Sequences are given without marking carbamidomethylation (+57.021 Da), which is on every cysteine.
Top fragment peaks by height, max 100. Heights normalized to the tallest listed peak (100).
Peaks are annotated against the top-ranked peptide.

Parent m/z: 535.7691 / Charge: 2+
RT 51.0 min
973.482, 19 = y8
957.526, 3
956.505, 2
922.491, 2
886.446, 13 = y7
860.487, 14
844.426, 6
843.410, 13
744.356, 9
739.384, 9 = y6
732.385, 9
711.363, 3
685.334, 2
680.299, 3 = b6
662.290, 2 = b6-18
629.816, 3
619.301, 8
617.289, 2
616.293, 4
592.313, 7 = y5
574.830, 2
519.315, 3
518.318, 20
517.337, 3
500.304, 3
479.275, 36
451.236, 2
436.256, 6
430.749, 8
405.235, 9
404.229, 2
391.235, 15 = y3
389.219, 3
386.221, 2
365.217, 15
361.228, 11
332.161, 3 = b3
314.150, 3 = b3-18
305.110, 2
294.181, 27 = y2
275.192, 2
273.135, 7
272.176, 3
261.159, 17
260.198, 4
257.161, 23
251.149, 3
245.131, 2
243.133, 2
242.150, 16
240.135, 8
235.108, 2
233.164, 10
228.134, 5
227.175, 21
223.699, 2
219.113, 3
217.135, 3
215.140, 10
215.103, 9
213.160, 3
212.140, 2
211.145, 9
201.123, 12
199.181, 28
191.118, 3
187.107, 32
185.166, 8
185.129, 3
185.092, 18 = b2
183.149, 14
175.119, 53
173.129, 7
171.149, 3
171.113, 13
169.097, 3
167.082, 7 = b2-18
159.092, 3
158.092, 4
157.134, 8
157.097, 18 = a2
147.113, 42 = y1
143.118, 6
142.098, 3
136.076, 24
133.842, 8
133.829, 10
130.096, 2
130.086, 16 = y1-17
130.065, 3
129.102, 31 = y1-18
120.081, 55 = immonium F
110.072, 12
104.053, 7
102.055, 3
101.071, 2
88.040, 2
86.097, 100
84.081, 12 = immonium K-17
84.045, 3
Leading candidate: PSFFSNPFK - confident
Formula: C53H71N11O13; Bonds covered: 7 of 8; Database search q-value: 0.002; Taxon: Psylliodes chrysocephalus; Observed mass: 1069.524 Da; Order taken from the database: S5-N6

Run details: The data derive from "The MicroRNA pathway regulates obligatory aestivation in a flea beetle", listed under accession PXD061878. Biological source: Psylliodes chrysocephalus. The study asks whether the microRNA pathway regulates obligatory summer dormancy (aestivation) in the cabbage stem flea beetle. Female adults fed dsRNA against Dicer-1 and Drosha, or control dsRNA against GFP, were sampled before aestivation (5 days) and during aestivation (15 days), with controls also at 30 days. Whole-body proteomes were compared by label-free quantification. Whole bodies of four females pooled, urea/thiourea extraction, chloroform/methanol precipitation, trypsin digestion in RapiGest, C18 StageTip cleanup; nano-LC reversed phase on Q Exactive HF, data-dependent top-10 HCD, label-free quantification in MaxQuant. Sample conditions: material: whole body, adult females (pool of 4). Digest: trypsin. Fragmentation was carried out by HCD.